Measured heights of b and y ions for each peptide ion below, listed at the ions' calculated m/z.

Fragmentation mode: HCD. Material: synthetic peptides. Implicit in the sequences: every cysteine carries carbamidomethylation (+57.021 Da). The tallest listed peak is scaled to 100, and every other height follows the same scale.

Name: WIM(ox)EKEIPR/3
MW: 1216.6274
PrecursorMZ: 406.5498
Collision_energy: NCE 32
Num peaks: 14
136.589 4 y2²⁺
175.119 26 y1
272.172 100 y2
300.171 2 b2
321.700 12 y5²⁺
385.256 48 y3
386.222 2 y6²⁺
447.206 1 b3
459.739 69 y7²⁺
514.298 86 y4
516.281 48 y8²⁺
642.393 36 y5
771.436 46 y6
918.471 5 y7

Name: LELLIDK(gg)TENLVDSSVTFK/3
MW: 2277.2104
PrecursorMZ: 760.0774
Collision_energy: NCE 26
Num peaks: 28
147.113 6 y1
243.134 100 b2
294.181 7 y2
356.218 69 b3
395.229 15 y3
441.732 3 y8²⁺
469.302 35 b4
494.297 4 y4
581.329 8 y5
582.386 15 b5
585.324 2 b9²⁺
642.346 6 b10²⁺
668.361 27 y6
697.413 8 b6
698.888 16 b11²⁺
783.388 97 y7
791.410 17 y13²⁺
848.923 56 y14²⁺
882.457 89 y8
905.465 82 y15²⁺
962.007 54 y16²⁺
995.541 15 y9
1018.549 77 y17²⁺
1083.070 12 y18²⁺
1109.584 16 y10
1238.626 8 y11
1283.684 6 b10
1339.674 11 y12

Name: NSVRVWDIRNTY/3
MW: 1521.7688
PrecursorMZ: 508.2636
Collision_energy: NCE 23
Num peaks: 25
182.081 24 y1
202.082 16 b2
229.130 1 b4²⁺
278.664 2 b5²⁺
283.129 4 y2
301.151 2 b3
333.682 6 y5²⁺
371.703 1 b6²⁺
391.196 5 y6²⁺
397.172 2 y3
429.217 4 b7²⁺
457.252 1 b4
484.235 4 y7²⁺
553.273 18 y4
556.320 6 b5
563.809 3 b9²⁺
611.820 32 y9²⁺
620.831 2 b10²⁺
661.354 100 y10²⁺
666.357 23 y5
671.355 28 b11²⁺
704.870 72 y11²⁺
781.384 31 y6
857.426 7 b7
967.463 3 y7

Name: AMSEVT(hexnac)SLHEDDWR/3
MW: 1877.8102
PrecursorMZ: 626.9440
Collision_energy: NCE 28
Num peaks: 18
175.119 3 y1
203.085 23 b2
290.117 5 b3
361.198 72 y2
419.159 7 b4
429.180 1 y6²⁺
476.225 5 y3
518.228 4 b5
529.239 6 y8²⁺
580.269 7 b9²⁺
591.252 6 y4
681.302 1 y9²⁺
720.295 11 y5
838.874 100 y12²⁺
857.354 27 y6
970.438 8 y7
1057.470 14 y8
1159.530 11 b9

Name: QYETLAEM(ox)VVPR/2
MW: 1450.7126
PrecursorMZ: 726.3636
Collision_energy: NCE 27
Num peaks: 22
175.119 9 y1
272.172 85 y2
292.129 22 b2
371.240 24 y3
421.172 14 b3
465.758 3 y8²⁺
470.309 8 y4
516.281 4 y9²⁺
522.219 4 b4
617.344 15 y5
635.304 4 b5
662.334 4 y11²⁺
706.341 3 b6
746.387 42 y6
817.424 100 y7
930.508 33 y8
982.419 3 b8
1031.555 41 y9
1081.487 3 b9
1160.598 44 y10
1180.555 4 b10
1323.661 5 y11

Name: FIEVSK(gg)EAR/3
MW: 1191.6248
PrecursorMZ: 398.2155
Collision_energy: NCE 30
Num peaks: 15
175.119 26 y1
246.156 65 y2
261.160 30 b2
309.172 6 y4²⁺
352.688 28 y5²⁺
375.199 72 y3
390.202 15 b3
402.222 13 y6²⁺
409.724 16 b6²⁺
523.285 5 y8²⁺
617.337 18 y4
704.369 100 y5
803.437 31 y6
818.441 18 b6
932.480 14 y7

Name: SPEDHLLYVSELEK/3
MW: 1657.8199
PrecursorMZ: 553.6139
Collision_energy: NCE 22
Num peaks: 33
147.113 6 y1
185.092 16 b2
276.155 4 y2
283.614 3 b5²⁺
303.161 7 y5²⁺
314.135 3 b3
340.156 33 b6²⁺
352.695 17 y6²⁺
389.239 9 y3
396.698 70 b7²⁺
434.227 25 y7²⁺
478.230 58 b8²⁺
490.769 7 y8²⁺
518.282 10 y4
527.764 30 b9²⁺
566.221 26 b5
571.280 4 b10²⁺
605.314 100 y5
615.840 4 y10²⁺
635.801 4 b11²⁺
673.354 10 y11²⁺
679.305 33 b6
692.343 3 b12²⁺
704.383 71 y6
737.875 71 y12²⁺
756.864 3 b13²⁺
786.401 32 y13²⁺
792.389 36 b7
867.446 90 y7
955.452 30 b8
980.530 19 y8
1054.520 4 b9
1093.614 1 y9